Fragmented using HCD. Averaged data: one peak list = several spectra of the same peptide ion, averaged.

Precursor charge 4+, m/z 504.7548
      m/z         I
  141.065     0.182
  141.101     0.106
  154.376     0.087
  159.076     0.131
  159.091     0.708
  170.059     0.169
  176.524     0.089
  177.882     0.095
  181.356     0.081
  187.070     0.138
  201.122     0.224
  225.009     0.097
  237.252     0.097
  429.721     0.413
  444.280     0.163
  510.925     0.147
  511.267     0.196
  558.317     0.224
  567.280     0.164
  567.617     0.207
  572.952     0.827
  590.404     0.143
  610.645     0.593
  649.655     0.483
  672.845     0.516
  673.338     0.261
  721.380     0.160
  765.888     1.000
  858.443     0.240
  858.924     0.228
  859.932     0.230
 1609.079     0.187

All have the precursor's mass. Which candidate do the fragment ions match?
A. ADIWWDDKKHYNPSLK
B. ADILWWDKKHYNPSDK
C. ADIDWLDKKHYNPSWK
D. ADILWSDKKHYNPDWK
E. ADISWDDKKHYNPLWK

A

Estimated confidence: almost certain
Identified fragments: {"a2": 159.076, "immonium W": 159.091, "b2": 187.070, "int(SL)": 201.122, "y7++": 429.721, "y4": 444.280, "y12+++": 510.925, "y12+++ isotope": 511.267, "y5": 558.317, "y13+++": 572.952, "y14+++": 610.645, "y11++": 672.845, "y11++ isotope": 673.338, "y6": 721.380, "y12++": 765.888, "y7": 858.443, "y13++": 858.924}